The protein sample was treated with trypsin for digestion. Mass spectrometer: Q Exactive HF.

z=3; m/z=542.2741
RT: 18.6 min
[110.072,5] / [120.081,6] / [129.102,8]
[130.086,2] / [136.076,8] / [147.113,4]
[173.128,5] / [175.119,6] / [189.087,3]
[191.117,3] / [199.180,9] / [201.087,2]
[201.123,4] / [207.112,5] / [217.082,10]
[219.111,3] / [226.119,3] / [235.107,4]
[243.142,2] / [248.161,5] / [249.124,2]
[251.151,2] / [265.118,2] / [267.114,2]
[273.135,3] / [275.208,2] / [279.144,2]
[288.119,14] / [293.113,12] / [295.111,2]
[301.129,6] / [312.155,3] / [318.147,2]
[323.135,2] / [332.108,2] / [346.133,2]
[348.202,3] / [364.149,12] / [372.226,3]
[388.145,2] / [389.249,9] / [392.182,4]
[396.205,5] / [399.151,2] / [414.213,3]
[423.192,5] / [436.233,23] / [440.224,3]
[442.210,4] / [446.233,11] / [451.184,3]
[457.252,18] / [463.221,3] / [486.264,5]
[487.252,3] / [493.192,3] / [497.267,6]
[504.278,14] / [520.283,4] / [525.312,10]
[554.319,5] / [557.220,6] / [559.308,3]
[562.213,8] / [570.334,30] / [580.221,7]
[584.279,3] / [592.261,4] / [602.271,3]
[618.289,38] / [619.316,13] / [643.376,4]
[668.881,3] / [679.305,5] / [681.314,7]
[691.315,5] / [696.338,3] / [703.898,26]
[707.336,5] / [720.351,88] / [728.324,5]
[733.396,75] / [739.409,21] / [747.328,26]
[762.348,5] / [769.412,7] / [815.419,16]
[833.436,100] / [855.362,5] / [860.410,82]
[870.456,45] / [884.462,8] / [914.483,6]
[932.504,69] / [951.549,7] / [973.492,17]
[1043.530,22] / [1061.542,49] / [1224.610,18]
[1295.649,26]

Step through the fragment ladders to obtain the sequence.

Precursor at m/z 542.2741 and 3+, hence neutral mass 1623.800 Da.

y series, C-terminal residue first, counted from water plus a proton (19.018):
y1 147.113: +128.095 = K
y2 275.208: +128.095 = K
y3 389.249: +114.041 = N
y4 504.278: +115.029 = D
y6 720.351: +216.073 = a mass that would fit D + T, or E + S
y7 833.436: +113.085 = L/I
y8 932.504: +99.068 = V
y9 1061.542: +129.038 = E
y10 1224.610: +163.068 = Y
y11 1295.649: +71.039 = A
Mass difference, last y ion to MH+: 329.16 = a gap, not read here

Putting the steps together: (329.16 Da)AYEVL(216.073 Da)DNKK. This is not a full sequence. L = Leu or Ile.

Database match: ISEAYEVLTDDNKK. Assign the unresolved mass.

329.16: ISE, 329.159 by calculation
216.073: TD, 216.075 by calculation
Peptide mass: 1623.799 Da (calculated).

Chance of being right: 0.99
Ions assigned: y7 = 833.436 | y6 = 720.351 | y8 = 932.504 | y9 = 1061.542 | y11 = 1295.649 | y9-H2O = 1043.530 | y10 = 1224.610 | y7-H2O = 815.419 | y4 = 504.278 | internal SEA = 288.119 | internal EAY = 364.149 | y3 = 389.249 | y1-H2O = 129.102 | immonium Y = 136.076 | a2 = 173.128 | y4-H2O = 486.264 | b2 = 201.123 | y1 = 147.113 | internal YEV = 392.182 | internal SEAY = 451.184 | b3-H2O = 312.155 | internal AYEV = 463.221 | y3-NH3 = 372.226 | y4-NH3 = 487.252 | internal EAYE = 493.192 | internal TDD = 332.108 | y2 = 275.208 | y1-NH3 = 130.086